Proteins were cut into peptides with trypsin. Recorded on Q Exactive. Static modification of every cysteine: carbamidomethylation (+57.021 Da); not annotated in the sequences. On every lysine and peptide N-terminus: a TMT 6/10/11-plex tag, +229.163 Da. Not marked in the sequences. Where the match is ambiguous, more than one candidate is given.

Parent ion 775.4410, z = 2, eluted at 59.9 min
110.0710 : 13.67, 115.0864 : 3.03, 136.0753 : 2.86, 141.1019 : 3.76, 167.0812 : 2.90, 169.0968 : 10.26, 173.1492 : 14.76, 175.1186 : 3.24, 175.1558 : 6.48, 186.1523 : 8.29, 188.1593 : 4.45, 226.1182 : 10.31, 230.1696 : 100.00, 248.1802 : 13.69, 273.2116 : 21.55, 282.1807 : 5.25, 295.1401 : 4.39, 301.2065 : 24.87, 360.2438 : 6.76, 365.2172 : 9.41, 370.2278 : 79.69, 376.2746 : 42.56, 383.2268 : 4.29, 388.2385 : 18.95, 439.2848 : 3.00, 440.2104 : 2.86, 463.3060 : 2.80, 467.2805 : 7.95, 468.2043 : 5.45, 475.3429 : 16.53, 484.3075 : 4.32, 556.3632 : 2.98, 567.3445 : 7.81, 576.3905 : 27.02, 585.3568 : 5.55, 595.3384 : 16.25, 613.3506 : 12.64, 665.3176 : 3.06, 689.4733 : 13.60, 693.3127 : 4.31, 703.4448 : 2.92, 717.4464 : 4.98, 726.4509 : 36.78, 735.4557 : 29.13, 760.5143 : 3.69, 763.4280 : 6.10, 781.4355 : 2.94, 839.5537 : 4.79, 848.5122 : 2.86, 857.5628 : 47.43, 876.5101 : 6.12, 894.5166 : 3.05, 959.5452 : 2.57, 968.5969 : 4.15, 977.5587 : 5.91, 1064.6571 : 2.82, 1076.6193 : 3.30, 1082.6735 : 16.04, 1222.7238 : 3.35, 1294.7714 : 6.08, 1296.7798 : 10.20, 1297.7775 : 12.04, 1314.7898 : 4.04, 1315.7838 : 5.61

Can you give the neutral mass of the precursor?
Take the m/z, subtract 1.00728, multiply what remains by 2, and you get 1548.867 Da.

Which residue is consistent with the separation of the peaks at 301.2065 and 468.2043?
They sit 166.9978 apart, and that matches serine (S) with phosphorylation (residue mass 166.9984).

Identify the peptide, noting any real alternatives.
AS[Phospho]PQPALTVK (firm)

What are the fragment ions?
141.10 PA-CO internal
169.10 PA internal
226.12 PQ internal
230.17 whole tag
273.21 a1+
282.18 PAL internal
301.21 b1+
370.23 b2-H3PO4+
376.27 y1+
383.23 PALT internal
440.21 a2+
467.28 b3-H3PO4+
468.20 b2+
475.34 y2+
484.31 y7-H2O++
576.39 y3+
595.34 b4-H3PO4+
665.32 a4+
689.47 y4+
693.31 b4+
726.45 prec-H3PO4++
760.51 y5+
763.43 b6-H3PO4+
839.55 y6-H2O+
857.56 y6+
876.51 b7-H3PO4+
968.60 y7-NH3+
977.56 b8-H3PO4+
1064.66 y8-H2O+
1076.62 b9-H3PO4+
1082.67 y8+

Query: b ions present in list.
b1, b2 and b4.